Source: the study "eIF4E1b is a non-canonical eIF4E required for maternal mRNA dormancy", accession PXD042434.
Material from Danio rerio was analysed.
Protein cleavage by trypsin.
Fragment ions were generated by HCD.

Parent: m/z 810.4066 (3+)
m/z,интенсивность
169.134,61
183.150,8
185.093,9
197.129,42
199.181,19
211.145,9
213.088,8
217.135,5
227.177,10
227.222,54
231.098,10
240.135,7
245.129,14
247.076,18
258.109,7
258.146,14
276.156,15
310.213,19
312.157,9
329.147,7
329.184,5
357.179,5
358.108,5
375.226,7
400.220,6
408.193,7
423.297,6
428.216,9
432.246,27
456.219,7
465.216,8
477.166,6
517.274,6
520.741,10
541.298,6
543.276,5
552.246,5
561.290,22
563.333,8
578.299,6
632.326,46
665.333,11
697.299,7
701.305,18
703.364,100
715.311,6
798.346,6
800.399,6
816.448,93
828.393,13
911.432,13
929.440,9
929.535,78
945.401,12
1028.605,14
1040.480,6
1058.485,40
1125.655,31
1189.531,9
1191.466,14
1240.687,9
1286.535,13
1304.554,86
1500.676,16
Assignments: 276.156: y2 +EK | 375.226: y3 +V | 432.246: y4 +G | 561.290: y5 +E | 632.326: y6 +A | 703.364: y7 +A | 816.448: y8 +I | 929.535: y9 +I | 1028.605: y10 +V | 1125.655: y11 +P | 563.333: y11++ | 1240.687: y12 +D | 211.145: b2 +IP | 578.299: b5 +FYG | 665.333: b6 +S | 828.393: b7 +Y | 929.440: b8 +T | 1058.485: b9 +E | 1189.531: b10 +M | 1304.554: b11 +D | 1500.676: b13 +PV | 258.146: y2-H2O | 543.276: y5-H2O | 911.432: b8-H2O | 1040.480: b9-H2O | 1286.535: b11-H2O | 183.150: a2 | 800.399: a7 | 169.134: PV-CO internal | 185.093: DP-CO internal | 197.129: PV internal | 199.181: II-CO internal | 213.088: DP internal | 217.135: PF-CO internal | 227.177: II internal | 231.098: TE internal | 245.129: PF internal | 247.076: MD internal | 258.109: AEG internal | 310.213: PVI internal | 312.157: DPV internal | 329.147: AAEG internal | 357.179: AEGV internal | 408.193: PFY internal | 423.297: PVII internal | 465.216: PFYG internal | 477.166: TEMD internal | 552.246: PFYGS internal | 715.311: PFYGSY internal
Best match: IPFYGSYTEMDPVIIAAEGVEK
Assignment confidence: 98%
Modifications: none
Molecular formula: C112H169N23O35S
Share of listed intensity explained: 85%
Protein's organism: Danio rerio
Residues the ladder does not order: I1-P2, F3-G5, E21-K22